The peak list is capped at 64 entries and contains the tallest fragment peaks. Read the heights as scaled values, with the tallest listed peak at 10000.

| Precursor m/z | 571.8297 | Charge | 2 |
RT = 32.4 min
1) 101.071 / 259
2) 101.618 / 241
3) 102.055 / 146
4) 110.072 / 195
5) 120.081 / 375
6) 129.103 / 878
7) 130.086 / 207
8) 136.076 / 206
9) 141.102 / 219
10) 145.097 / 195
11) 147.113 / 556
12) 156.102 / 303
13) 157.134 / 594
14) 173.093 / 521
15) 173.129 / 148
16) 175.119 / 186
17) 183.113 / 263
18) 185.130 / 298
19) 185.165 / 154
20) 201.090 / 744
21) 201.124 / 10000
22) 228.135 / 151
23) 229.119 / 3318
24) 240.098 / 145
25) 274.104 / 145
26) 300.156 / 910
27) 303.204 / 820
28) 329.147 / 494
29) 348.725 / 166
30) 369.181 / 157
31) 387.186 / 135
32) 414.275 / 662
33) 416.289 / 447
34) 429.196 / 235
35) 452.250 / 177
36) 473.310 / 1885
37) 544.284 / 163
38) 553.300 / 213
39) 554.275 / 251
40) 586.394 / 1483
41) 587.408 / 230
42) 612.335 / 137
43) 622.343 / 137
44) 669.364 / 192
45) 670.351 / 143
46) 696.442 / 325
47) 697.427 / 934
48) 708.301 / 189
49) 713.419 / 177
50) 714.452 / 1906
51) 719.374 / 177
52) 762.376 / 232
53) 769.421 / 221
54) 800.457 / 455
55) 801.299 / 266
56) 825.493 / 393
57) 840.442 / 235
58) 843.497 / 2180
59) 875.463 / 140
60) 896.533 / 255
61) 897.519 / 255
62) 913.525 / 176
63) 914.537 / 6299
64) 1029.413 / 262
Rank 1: DIAEQLGLGVK [very high, 99%]
Formula: C50H87N13O17
Theoretical neutral mass: 1141.6343 Da
Share of listed intensity explained: 81%
Backbone bonds with an ion: 8 of 10
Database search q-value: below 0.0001
Protein: N-acetylmuramoyl-L-alanine amidase (DVU_2371, Q729I0)
Organism: Nitratidesulfovibrio vulgaris
Residues the ladder does not order: D1-I2, G9-V10
Fragment annotation: imm Q 101.07 | imm E 102.06 | y1-H2O 129.10 | y1-NH3 130.09 | y1 147.11 | int IA-CO 157.13 | int AE-CO 173.09 | int IA 185.13 | int AE 201.09 | a2 201.12 | int GLG 228.14 | b2 229.12 | b3 300.16 | y3 303.20 | int AEQ 329.15 | y4 416.29 | b4 429.20 | y5 473.31 | y6 586.39 | y7-NH3 697.43 | y7 714.45 | y8-H2O 825.49 | b8 840.44 | y8 843.50 | y9 914.54

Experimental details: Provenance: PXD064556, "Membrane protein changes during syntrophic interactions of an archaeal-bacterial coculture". The study's record names Nitratidesulfovibrio vulgaris str. Hildenborough and Methanococcus maripaludis S2. Sample conditions: material: whole cells; medium: CCMA medium, anaerobic, 37 °C; time: stationary phase. Proteolysis: trypsin. Data were collected with HCD fragmentation on Orbitrap Exploris 480.